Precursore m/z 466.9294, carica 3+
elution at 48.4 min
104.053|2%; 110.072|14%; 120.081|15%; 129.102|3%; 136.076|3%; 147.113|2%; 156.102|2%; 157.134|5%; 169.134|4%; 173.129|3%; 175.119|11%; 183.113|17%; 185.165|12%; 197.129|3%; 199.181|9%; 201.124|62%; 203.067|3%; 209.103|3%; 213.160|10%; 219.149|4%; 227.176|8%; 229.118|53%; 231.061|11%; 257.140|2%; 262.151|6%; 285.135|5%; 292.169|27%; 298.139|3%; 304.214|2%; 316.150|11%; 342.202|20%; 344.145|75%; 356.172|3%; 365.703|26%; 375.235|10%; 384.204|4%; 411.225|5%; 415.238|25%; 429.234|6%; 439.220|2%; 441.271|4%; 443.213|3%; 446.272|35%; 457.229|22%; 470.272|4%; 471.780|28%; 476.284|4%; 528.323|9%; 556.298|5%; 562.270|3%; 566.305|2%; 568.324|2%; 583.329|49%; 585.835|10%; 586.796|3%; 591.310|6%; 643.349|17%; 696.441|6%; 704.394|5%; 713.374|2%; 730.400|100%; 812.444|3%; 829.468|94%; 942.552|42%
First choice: IDDIIVFHALSR (99%)
Molecular formula: C64H103N17O18 | Monoisotopic mass: 1397.7667 Da | Error: -0.2 ppm | Intensity explained: 90% | Backbone bonds with an ion: 11 of 11 | Protein match: ATP-dependent Clp protease ATP-binding subunit (clpC2, Q0K1F3) | Position in protein: 789-800 | Species: Cupriavidus necator
Ion assignments:
730.400 y6
829.468 y7
344.145 b3
201.124 a2
229.118 b2
583.329 y5
942.552 y8
446.272 y4
471.780 y8^2
292.169 y5^2
365.703 y6^2
415.238 y7^2
457.229 b4
342.202 DII internal
643.349 y11^2
120.081 imm. F
110.072 imm. H
185.165 IV-CO internal
316.150 a3
175.119 y1
231.061 DD internal
375.235 y3
585.835 y10^2
213.160 IV internal
199.181 II-CO internal
528.323 y9^2
227.176 II internal
262.151 y2
429.234 a4
285.135 FH internal
441.271 DIIV internal
384.204 VFH internal
203.067 DD-CO internal
209.103 HA internal
812.444 y7-NH3
356.172 FHA internal
257.140 FH-CO internal
566.305 y5-NH3
713.374 y6-NH3
439.220 b4-H2O

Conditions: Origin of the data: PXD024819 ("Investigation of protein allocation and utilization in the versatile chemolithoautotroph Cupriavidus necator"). Sample source (organism): Cupriavidus necator H16. Conditions of this sample: strain: H16 (DSM 428); genome: GCA_000009285.2; material: whole cells; setting: chemostat steady state; medium: minimal medium, ammonium limitation (fructose carbon source); dilution rate: 0.20 per hour. The digestion used trypsin. The fragmentation method was HCD, and the measurements were made on Q Exactive HF.